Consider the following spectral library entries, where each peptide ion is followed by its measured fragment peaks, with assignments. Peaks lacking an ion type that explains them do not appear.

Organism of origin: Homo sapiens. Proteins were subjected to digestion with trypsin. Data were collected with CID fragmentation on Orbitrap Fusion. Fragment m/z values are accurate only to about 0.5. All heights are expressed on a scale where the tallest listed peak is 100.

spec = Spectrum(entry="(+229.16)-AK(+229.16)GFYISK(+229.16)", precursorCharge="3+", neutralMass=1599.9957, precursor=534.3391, masses=[301.17, 376.31, 377.28, 431.94, 463.33, 513.48, 570.10, 576.38, 613.60, 630.51, 651.07], heights=[4, 9, 3, 13, 11, 30, 8, 6, 6, 100, 7], label=["b1", "y1", "y1 isotope", "b4(2+)", "y2", "b5(2+)", "b6(2+)", "y3", "b7(2+)", "a2", "y7(2+)"])
How sure: 99%